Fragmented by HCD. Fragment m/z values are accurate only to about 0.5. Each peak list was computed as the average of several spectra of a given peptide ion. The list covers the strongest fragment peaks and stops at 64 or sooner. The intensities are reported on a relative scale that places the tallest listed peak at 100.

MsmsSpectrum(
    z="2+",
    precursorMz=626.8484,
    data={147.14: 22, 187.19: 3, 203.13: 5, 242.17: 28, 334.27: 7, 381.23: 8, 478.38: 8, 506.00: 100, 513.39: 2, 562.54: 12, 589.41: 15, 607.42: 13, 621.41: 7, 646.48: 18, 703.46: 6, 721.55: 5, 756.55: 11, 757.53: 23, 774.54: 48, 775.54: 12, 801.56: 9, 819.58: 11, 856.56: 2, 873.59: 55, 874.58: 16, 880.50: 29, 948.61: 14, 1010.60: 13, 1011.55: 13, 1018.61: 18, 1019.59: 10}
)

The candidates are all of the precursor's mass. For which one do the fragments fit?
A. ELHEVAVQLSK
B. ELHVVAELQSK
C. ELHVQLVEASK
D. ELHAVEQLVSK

Pick C, ELHVQLVEASK. How many b and y ions match? 6 for A, 7 for B, 11 for C and 7 for D.

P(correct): 99%
Peak assignments:
147.14: y(1)
646.48: y(6)
774.54: y(7)
873.59: y(8)
1010.60: y(9)
506.00: y(9)++
562.54: y(10)++
607.42: b(5)
819.58: b(7)
948.61: b(8)
756.55: y(7)-H2O
757.53: y(7)-NH3
856.56: y(8)-NH3
589.41: b(5)-H2O
703.46: b(6)-NH3
801.56: b(7)-H2O
775.54: y(7) isotope
874.58: y(8) isotope